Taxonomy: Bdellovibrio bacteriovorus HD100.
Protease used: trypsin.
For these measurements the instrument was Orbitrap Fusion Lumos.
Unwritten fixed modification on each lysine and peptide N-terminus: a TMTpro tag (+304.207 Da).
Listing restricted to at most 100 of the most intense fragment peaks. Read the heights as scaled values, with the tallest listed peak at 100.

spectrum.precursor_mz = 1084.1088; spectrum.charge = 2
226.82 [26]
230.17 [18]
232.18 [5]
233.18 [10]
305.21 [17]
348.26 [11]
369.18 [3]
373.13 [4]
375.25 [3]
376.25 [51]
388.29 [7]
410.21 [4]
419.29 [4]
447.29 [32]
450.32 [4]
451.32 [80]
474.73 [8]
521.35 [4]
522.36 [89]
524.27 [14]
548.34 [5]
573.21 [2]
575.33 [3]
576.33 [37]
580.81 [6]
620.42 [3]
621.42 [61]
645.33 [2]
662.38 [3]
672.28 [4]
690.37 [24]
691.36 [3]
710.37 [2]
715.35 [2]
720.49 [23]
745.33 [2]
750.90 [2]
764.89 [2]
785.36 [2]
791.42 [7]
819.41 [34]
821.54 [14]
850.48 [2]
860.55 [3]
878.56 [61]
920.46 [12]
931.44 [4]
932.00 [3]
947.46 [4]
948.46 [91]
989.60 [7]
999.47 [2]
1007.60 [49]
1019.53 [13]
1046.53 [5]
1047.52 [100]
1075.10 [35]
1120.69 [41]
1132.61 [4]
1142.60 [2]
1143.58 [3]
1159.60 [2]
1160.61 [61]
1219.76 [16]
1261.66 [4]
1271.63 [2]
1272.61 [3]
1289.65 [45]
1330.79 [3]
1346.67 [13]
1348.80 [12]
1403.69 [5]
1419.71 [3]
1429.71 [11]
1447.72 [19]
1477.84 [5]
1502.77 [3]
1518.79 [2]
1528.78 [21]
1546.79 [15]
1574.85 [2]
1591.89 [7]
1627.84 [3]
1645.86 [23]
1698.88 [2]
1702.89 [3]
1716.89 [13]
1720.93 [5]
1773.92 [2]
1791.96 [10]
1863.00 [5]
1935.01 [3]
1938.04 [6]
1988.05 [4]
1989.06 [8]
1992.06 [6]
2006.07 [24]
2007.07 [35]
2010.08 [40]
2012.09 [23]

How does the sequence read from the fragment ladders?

Precursor neutral mass is 2166.203 Da (m/z 1084.1088, charge state 2+).

Starting from water plus a proton (19.018), the y series reads from the C-terminus:
y1 451.32: +432.30 = K(+304.21)
y2 522.36: +71.04 = A
y3 621.42: +99.06 = V
y4 720.49: +99.07 = V
y5 821.54: +101.05 = T
y6 878.56: +57.02 = G
y7 1007.60: +129.04 = E
y8 1120.69: +113.09 = L/I
y9 1219.76: +99.07 = V
y10 1348.80: +129.04 = E
y11 1477.84: +129.04 = E
y12 1591.89: +114.05 = N
y13 1720.93: +129.04 = E
y14 1791.96: +71.03 = A
Between the last y ion and the whole peptide (MH+): 375.25 = A with the terminal +304.21

Take a proton (1.007) as the start and read the b series from the N-terminus:
b1 376.25: +375.24 = A with the terminal +304.21
b2 447.29: +71.04 = A
b3 576.33: +129.04 = E
b4 690.37: +114.04 = N
b5 819.41: +129.04 = E
b6 948.46: +129.05 = E
b7 1047.52: +99.06 = V
b8 1160.61: +113.09 = L/I
b9 1289.65: +129.04 = E
b10 1346.67: +57.02 = G
b11 1447.72: +101.05 = T
b12 1546.79: +99.07 = V
b13 1645.86: +99.07 = V
b14 1716.89: +71.03 = A
Step from the final b ion to the whole peptide (MH+ - H2O): 432.31 = K(+304.21)

The peptide that matches is AAENEEVIEGTVVAK, with a calculated mass of 2166.203 Da. The ladders do not distinguish L from I.

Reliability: near certain
Peak annotations: 305.21 is intact tag | 348.26 is a1 | 373.13 is internal ENE | 376.25 is b1 | 419.29 is a2 | 447.29 is b2 | 451.32 is y1 | 522.36 is y2 | 548.34 is a3 | 576.33 is b3 | 621.42 is y3 | 662.38 is a4 | 690.37 is b4 | 720.49 is y4 | 791.42 is a5 | 819.41 is b5 | 821.54 is y5 | 860.55 is y6-H2O | 878.56 is y6 | 920.46 is a6 | 931.44 is b6-NH3 | 948.46 is b6 | 989.60 is y7-H2O | 1007.60 is y7 | 1019.53 is a7 | 1047.52 is b7 | 1075.10 is parent-H2O^2+ | 1120.69 is y8 | 1142.60 is b8-H2O | 1143.58 is b8-NH3 | 1160.61 is b8 | 1219.76 is y9 | 1261.66 is a9 | 1271.63 is b9-H2O | 1272.61 is b9-NH3 | 1289.65 is b9 | 1330.79 is y10-H2O | 1346.67 is b10 | 1348.80 is y10 | 1429.71 is b11-H2O | 1447.72 is b11 | 1477.84 is y11 | 1518.79 is a12 | 1528.78 is b12-H2O | 1546.79 is b12 | 1574.85 is y12-NH3 | 1591.89 is y12 | 1627.84 is b13-H2O | 1645.86 is b13 | 1698.88 is b14-H2O | 1716.89 is b14 | 1720.93 is y13 | 1791.96 is y14